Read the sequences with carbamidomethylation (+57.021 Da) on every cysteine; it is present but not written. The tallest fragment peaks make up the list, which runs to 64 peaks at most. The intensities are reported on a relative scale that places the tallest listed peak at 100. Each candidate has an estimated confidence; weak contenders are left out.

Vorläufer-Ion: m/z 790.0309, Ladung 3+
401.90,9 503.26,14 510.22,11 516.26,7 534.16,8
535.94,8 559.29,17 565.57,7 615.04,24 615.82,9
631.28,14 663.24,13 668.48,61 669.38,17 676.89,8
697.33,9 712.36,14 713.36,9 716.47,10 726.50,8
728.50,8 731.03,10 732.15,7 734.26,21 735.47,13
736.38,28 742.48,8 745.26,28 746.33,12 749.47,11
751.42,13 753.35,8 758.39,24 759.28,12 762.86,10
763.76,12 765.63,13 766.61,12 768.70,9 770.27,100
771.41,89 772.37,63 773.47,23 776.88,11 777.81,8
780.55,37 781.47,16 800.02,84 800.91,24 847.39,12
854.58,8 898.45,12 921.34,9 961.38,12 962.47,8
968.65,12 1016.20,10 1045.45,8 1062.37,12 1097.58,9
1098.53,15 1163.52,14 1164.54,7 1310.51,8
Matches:
  MEPDPAEPPSTTVEAANGAEQAR 90%
PTMs: none
Formula: C97H154N28O39S
Calculated monoisotopic mass: 2367.0649 Da
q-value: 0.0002
Organism: Mus musculus
Observed mass: 2367.071 Da
Annotated peaks:
401.90,9 [?] 503.26,14 [y4+] 510.22,11 [?] 516.26,7 [?] 534.16,8 [?]
535.94,8 [?] 559.29,17 [?] 565.57,7 [?] 615.04,24 [?] 615.82,9 [?]
631.28,14 [y6+] 663.24,13 [?] 668.48,61 [?] 669.38,17 [?] 676.89,8 [b13++]
697.33,9 [?] 712.36,14 [?] 713.36,9 [?] 716.47,10 [?] 726.50,8 [?]
728.50,8 [?] 731.03,10 [?] 732.15,7 [?] 734.26,21 [?] 735.47,13 [?]
736.38,28 [?] 742.48,8 [y15-H2O++] 745.26,28 [y7+] 746.33,12 [y7+ M+1] 749.47,11 [?]
751.42,13 [y15++] 753.35,8 [?] 758.39,24 [?] 759.28,12 [?] 762.86,10 [?]
763.76,12 [?] 765.63,13 [?] 766.61,12 [?] 768.70,9 [?] 770.27,100 [b7+]
771.41,89 [?] 772.37,63 [?] 773.47,23 [?] 776.88,11 [b15++] 777.81,8 [?]
780.55,37 [?] 781.47,16 [?] 800.02,84 [y16++] 800.91,24 [?] 847.39,12 [?]
854.58,8 [?] 898.45,12 [?] 921.34,9 [?] 961.38,12 [?] 962.47,8 [?]
968.65,12 [?] 1016.20,10 [?] 1045.45,8 [?] 1062.37,12 [?] 1097.58,9 [b22++]
1098.53,15 [?] 1163.52,14 [?] 1164.54,7 [?] 1310.51,8 [?]

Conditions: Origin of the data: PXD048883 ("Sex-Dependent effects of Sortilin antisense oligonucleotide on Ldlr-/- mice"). In terms of species, the sample is from Mus musculus. The sample: material: aortic arch; genotype: Ldlr knockout; medium: high-fat diet; time: 15 weeks of treatment; treatment: control antisense oligonucleotide (ASO-CT). Digestion was done with trypsin. Data were collected with CID fragmentation on Orbitrap Fusion Lumos. Fragment m/z values are accurate only to about 0.5.